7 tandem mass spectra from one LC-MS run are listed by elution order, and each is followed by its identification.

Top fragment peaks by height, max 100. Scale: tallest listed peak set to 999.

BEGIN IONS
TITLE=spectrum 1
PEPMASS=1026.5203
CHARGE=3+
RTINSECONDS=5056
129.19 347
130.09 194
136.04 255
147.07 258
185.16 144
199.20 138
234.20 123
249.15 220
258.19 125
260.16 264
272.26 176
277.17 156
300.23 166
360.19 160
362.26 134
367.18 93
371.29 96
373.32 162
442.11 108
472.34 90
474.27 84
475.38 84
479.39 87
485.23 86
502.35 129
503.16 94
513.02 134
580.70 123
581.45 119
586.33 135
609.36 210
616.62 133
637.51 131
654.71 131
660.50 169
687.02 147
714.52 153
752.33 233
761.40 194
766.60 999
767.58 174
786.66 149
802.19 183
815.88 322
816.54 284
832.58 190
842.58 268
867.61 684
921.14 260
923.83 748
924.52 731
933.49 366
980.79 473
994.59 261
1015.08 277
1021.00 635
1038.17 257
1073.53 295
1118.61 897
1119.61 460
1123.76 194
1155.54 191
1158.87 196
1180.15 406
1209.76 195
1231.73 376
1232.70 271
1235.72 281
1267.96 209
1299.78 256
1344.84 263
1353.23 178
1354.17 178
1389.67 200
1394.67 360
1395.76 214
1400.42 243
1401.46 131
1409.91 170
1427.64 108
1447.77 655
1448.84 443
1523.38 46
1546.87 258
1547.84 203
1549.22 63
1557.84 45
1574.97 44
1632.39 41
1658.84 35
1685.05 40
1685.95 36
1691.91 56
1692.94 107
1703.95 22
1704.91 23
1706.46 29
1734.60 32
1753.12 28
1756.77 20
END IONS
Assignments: 147.07 is y1 +K, 260.16 is y2 +L, 373.32 is y3 +I, 502.35 is y4 +E, 660.50 is y6 +GT, 761.40 is y7 +T, 832.58 is y8 +A, 933.49 is y9 +T, 1118.61 is y11 +NA, 1231.73 is y12 +I, 1344.84 is y13 +L, 1447.77 is y14 +C, 1546.87 is y15 +V, 842.58 is y16(2+) +H, 1389.67 is y27(2+), 300.23 is b2 +LW, 472.34 is b4 +GD, 609.36 is b5 +H, 994.59 is b9, 1394.67 is b13, 766.60 is b14(2+) +H, 815.88 is b15(2+) +V, 867.61 is b16(2+) +C, 923.83 is b17(2+) +L, 980.79 is b18(2+) +I, 1123.76 is b21(2+) +NAT, 1209.76 is b23(2+) +AT, 1353.23 is b26(2+) +GTE, 1409.91 is b27(2+) +I, 129.19 is y1-H2O, 586.33 is y5-NH3, 272.26 is a2, 616.62 is y12(2+) or b17(3+), 1119.61 is y11 M+1, 1232.70 is y12 M+1, 1395.76 is b13 M+1, 1448.84 is y14 M+1, 1547.84 is y15 M+1
Match: LWGDHGQEALESAHVCLINATATGTEILK
Reliability: 90%
Could also be: none found

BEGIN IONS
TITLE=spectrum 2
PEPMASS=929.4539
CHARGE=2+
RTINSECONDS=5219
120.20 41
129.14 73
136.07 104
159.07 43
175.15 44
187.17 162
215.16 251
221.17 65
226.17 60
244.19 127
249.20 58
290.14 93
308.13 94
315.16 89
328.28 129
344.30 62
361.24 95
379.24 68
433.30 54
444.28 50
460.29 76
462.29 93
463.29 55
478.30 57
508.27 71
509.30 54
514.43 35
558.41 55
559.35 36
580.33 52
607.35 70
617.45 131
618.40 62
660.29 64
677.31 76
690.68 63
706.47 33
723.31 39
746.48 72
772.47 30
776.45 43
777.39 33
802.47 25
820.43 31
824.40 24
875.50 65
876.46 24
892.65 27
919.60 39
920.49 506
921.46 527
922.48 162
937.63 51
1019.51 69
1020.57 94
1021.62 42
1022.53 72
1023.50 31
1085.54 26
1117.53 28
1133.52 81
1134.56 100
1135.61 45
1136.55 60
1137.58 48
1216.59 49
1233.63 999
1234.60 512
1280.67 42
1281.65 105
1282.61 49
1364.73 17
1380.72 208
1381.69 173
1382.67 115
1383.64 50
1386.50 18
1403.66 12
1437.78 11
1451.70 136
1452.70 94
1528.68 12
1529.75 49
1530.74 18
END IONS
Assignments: 175.15 is y1 +R, 462.29 is y4 +ACL, 618.40 is y6 +GV, 746.48 is y7 +Q, 875.50 is y8 +E, 1022.53 is y9 +F, 1136.55 is y10 +N, 1233.63 is y11 +P, 617.45 is y11(2+), 1380.72 is y12 +F, 1451.70 is y13 +A, 221.17 is b2 +YG, 308.13 is b3 +S, 478.30 is b5 +VA, 444.28 is y4-H2O, 1216.59 is y11-NH3, 290.14 is b3-H2O, 460.29 is b5-H2O, 607.35 is b6-H2O, 1280.67 is b12-NH3, 379.24 is a4, 920.49 is prec-H2O(2+), 120.20 is Imm-F, 876.46 is y8 M+1, 1023.50 is y9 M+1, 1137.58 is y10 M+1, 1234.60 is y11 M+1, 1381.69 is y12 M+1, 1452.70 is y13 M+1
Match: YGSVAFPNFEQGVACLR
Reliability: 90%
Could also be: none found

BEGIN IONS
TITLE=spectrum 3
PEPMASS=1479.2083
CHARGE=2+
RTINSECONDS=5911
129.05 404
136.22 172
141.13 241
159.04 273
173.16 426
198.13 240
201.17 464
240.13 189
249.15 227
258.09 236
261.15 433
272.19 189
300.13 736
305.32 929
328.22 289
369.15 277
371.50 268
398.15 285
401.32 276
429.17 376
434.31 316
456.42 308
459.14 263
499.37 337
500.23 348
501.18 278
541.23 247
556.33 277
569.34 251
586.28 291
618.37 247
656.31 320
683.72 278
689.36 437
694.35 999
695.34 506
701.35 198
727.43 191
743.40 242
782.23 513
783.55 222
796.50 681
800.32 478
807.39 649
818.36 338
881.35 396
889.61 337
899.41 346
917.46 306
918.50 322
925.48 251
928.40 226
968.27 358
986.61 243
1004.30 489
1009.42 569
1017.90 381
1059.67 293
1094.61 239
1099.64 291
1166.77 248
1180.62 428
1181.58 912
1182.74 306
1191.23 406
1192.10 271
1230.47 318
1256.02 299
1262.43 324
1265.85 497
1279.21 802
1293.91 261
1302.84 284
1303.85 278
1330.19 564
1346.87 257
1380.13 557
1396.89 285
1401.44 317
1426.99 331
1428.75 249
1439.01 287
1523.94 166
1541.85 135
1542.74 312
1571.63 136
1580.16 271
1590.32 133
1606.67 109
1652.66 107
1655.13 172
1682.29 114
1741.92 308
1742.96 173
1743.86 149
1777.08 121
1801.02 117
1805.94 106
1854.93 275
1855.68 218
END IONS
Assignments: 305.32 is y3 +TGK, 434.31 is y4 +E, 694.35 is y6 +ME, 807.39 is y7 +I, 1009.42 is y9 +AM, 1181.58 is y11 +GD, 1541.85 is y14 +CEK, 1741.92 is y16 +SL, 1854.93 is y17 +L, 201.17 is b2 +SL, 300.13 is b3 +V, 429.17 is b4 +E, 500.23 is b5 +A, 818.36 is b9, 917.46 is b10 +V, 1004.30 is b11 +S, 1777.08 is b18, 129.05 is y1-H2O, 569.34 is b6-H2O, 656.31 is b7-H2O, 743.40 is b8-H2O, 800.32 is b9-H2O, 899.41 is b10-H2O, 986.61 is b11-H2O, 173.16 is a2, 272.19 is a3, 401.32 is a4, 1805.94 is a19, 695.34 is y6 M+1, 1182.74 is y11 M+1, 1742.96 is y16 M+1
Match: SLVEASSSGVSVLSLCEKGDAMIMEETGK
Reliability: 90%
Could also be: none found

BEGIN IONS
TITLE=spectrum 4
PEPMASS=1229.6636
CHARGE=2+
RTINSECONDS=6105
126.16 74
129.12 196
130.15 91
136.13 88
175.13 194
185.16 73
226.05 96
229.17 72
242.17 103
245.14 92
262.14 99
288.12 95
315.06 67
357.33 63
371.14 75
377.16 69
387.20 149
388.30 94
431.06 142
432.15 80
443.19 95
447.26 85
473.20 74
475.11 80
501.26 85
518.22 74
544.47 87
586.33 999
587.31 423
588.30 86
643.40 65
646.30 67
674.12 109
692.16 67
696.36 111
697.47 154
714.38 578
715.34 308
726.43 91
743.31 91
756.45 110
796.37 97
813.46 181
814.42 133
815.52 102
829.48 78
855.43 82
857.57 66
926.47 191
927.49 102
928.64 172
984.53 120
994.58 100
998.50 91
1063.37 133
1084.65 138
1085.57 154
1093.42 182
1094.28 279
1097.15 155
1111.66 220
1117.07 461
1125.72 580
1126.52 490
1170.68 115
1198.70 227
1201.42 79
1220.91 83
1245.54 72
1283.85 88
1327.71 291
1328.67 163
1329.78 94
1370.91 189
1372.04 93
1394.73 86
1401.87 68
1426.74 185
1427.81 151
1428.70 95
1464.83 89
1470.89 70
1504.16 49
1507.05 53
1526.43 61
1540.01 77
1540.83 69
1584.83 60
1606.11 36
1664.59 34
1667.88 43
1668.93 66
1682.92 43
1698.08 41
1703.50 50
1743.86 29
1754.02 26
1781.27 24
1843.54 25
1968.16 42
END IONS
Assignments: 544.47 is y5, 643.40 is y6 +V, 756.45 is y7 +L, 928.64 is y9 +GD, 1170.68 is y11 +LE, 586.33 is y11(2+), 1283.85 is y12 +L, 1370.91 is y13 +S, 1584.83 is y15 +DV, 1698.08 is y16 +L, 262.14 is b2 +NF, 447.26 is b4 +NA, 518.22 is b5 +A, 646.30 is b6 +Q, 1401.87 is b13, 129.12 is y1-H2O, 371.14 is y3-NH3, 245.14 is b2-NH3, 501.26 is b5-NH3, 743.31 is b7-H2O, 857.57 is b8-NH3, 1220.91 is prec-H2O(2+), 1372.04 is y13 M+1
Match: NFNAAQDLDVSLLEGDLVGVIKK
Reliability: 98%
Could also be: none found
Molecular formula: C109H180N28O36

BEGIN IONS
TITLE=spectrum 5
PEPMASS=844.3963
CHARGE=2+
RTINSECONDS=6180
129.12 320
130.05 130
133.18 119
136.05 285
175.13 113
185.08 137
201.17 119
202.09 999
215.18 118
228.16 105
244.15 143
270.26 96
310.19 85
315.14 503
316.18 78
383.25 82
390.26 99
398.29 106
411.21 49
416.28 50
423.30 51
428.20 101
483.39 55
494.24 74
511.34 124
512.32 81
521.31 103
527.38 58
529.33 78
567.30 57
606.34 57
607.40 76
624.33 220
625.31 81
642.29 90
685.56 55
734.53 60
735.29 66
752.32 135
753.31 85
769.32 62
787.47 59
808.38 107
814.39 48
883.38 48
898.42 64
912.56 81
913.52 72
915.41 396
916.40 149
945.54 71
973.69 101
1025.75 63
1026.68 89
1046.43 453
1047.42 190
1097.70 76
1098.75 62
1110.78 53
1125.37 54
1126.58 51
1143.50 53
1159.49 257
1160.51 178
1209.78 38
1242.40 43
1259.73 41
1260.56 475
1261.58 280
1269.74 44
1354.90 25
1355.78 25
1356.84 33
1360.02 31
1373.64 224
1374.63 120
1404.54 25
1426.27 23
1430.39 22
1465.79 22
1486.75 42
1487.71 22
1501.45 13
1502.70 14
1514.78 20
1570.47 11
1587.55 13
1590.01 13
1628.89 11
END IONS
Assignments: 390.26 is y3 +QDK, 521.31 is y4 +M, 752.32 is y6 +QC, 915.41 is y7 +Y, 1046.43 is y8 +M, 1159.49 is y9 +L, 1260.56 is y10 +T, 1373.64 is y11 +L, 1486.75 is y12 +I, 202.09 is b2 +SN, 315.14 is b3 +I, 428.20 is b4 +L, 529.33 is b5 +T, 642.29 is b6 +L, 129.12 is y1-H2O, 244.15 is y2-H2O, 606.34 is y5-H2O, 735.29 is y6-NH3, 898.42 is y7-NH3, 185.08 is b2-NH3, 411.21 is b4-NH3, 511.34 is b5-H2O, 624.33 is y5 or b6-H2O, 136.05 is Imm-Y, 753.31 is y6 M+1, 916.40 is y7 M+1, 1047.42 is y8 M+1, 1160.51 is y9 M+1, 1261.58 is y10 M+1, 1374.63 is y11 M+1, 1487.71 is y12 M+1
Match: SNILTLMYQCMQDK
Reliability: 90%
Could also be: none found

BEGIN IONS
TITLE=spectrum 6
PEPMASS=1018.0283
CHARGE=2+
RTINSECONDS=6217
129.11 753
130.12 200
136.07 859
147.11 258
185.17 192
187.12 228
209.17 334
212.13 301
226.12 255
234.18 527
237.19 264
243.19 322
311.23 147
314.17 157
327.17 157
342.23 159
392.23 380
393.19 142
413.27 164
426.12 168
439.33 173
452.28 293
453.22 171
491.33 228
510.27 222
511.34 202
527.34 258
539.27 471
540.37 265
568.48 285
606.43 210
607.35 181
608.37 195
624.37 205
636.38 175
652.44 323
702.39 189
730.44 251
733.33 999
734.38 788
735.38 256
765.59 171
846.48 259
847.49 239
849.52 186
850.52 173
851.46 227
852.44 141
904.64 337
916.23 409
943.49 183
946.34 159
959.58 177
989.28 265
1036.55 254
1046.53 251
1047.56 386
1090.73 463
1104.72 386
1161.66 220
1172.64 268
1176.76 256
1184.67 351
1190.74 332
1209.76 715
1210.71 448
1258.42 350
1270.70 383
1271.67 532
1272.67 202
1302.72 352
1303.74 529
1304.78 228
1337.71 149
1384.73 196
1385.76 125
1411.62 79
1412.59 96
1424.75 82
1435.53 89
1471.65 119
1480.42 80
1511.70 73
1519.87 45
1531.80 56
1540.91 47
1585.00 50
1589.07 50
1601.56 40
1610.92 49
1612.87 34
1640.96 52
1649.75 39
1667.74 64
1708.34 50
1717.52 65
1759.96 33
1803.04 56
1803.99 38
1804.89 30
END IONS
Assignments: 147.11 is y1 +K, 234.18 is y2 +S, 452.28 is y4 +CD, 636.38 is y6 +AL, 733.33 is y7 +P, 846.48 is y8 +L, 959.58 is y9 +L, 1046.53 is y10 +S, 1270.70 is y12 +SH, 392.23 is b3 +LDY, 539.27 is b4 +F, 652.44 is b5 +L, 765.59 is b6 +L, 852.44 is b7 +S, 1302.72 is b11, 129.11 is y1-H2O, 624.37 is a5, 1161.66 is a10, 136.07 is Imm-Y, 393.19 is b3 M+1
Match: LDYFLLSHSLLPALCDSK
Reliability: 90%
Could also be: none found

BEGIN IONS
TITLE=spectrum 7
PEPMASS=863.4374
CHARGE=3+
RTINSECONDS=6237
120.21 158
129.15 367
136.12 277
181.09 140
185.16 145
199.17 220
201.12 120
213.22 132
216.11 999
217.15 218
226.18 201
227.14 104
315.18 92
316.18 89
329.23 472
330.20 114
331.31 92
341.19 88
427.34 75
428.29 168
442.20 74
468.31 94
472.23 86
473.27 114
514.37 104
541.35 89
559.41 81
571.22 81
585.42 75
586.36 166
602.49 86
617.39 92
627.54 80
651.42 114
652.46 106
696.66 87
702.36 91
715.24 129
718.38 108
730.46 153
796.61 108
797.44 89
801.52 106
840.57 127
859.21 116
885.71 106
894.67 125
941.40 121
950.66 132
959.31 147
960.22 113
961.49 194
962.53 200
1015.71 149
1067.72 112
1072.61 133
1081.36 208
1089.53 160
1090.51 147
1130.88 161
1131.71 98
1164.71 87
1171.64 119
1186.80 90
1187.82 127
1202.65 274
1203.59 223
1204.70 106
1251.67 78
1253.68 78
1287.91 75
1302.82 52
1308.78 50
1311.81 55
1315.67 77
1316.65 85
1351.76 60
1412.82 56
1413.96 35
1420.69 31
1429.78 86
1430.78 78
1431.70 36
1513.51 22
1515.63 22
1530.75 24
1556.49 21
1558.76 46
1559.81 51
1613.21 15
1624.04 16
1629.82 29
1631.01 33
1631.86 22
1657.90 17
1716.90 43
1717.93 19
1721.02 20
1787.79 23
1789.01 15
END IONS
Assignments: 331.31 is y3 +AIK, 468.31 is y4 +H, 718.38 is y6 +FC, 961.49 is y8 +QD, 1089.53 is y9 +Q, 1202.65 is y10 +L, 1315.67 is y11 +I, 1429.78 is y12 +N, 1558.76 is y13 +E, 1629.82 is y14 +A, 1716.90 is y15 +S, 859.21 is y15(2+), 1787.79 is y16 +A, 894.67 is y16(2+), 959.31 is y17(2+) +E, 1015.71 is y18(2+) +L, 1081.36 is y19(2+) +M, 1130.88 is y20(2+) +V, 216.11 is b2 +SQ, 329.23 is b3 +I, 428.29 is b4 +V, 559.41 is b5 +M, 801.52 is b7 +LE, 129.15 is y1-H2O, 1412.82 is y12-NH3, 199.17 is b2-NH3, 541.35 is b5-H2O, 571.22 is y5 or b11-H2O(2+), 120.21 is Imm-F, 1203.59 is y10 M+1, 1413.96 is y12-NH3 M+1, 1430.78 is y12 M+1, 1559.81 is y13 M+1, 1631.01 is y14 M+1, 1717.93 is y15 M+1
Match: SQIVMLEASAENILQQDFCHAIK
Reliability: 90%
Could also be: none found

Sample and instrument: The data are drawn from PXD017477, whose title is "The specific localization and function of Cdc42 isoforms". Sample source (organism): Homo sapiens. Conditions of this sample: strain: HEK; material: cell lysate; extract: GFP-Trap immunoprecipitation, on-bead trypsin/LysC digest; time: 2 days after transfection. Proteins were subjected to digestion with trypsin. The peptide ions were fragmented by HCD; the mass spectrometer was Orbitrap Fusion. Fragment masses are of low resolution, good to about 0.5 m/z.